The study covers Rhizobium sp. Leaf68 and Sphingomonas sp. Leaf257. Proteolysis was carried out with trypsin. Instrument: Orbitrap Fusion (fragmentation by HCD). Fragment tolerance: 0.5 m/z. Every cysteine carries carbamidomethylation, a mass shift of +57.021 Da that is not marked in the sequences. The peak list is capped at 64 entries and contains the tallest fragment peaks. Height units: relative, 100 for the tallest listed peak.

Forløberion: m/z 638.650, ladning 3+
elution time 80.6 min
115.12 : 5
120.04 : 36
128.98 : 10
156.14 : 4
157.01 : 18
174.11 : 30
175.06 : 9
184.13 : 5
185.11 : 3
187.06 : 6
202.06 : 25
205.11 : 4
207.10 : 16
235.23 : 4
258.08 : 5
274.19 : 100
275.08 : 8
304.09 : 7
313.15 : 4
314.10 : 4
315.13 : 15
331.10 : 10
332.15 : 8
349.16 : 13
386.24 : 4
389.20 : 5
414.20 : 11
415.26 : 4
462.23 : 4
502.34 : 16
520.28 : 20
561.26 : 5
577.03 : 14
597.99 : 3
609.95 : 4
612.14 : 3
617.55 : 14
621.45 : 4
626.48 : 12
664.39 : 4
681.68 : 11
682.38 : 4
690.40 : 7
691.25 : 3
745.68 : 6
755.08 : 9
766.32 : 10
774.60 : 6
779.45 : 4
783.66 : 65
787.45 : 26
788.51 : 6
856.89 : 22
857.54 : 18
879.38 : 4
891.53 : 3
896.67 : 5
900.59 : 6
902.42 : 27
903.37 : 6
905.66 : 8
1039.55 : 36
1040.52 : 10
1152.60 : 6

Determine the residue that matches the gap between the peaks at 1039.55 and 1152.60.
The gap equals 113.05 and corresponds to leucine or isoleucine (L/I), which has a residue mass of 113.08.

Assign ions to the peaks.
274.19 → y2 +VR
502.34 → y4 +LD
787.45 → y7 +GLD
902.42 → y8 +D
1039.55 → y9 +H
520.28 → y9(2+)
1152.60 → y10 +I
577.03 → y10(2+)
626.48 → y11(2+) +V
690.40 → y12(2+) +Q
755.08 → y13(2+) +E
783.66 → y14(2+) +G
856.89 → y15(2+) +F
900.59 → y16(2+) +S
202.06 → b2 +NS
349.16 → b3 +F
891.53 → y16-H2O(2+)
184.13 → b2-H2O
331.10 → b3-H2O
174.11 → a2
120.04 → imm(F)
788.51 → y7 13C
903.37 → y8 13C
1040.52 → y9 13C

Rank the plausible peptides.
1. NSFGEQVIHDGLDLDVR (confidence 99%)

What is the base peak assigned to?
The peak at m/z 274.19 belongs to y2, i.e. the last 2 residues (VR), charge 1+.

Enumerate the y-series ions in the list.
y2, y4, y7, y8, y9, y10, y11, y12, y13, y14, y15 and y16.

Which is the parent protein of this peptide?
ABC transporter ATP-binding protein (N4G62_02725, A0ABU5LMH8, Sphingomonas sanguinis), residues 16 to 32.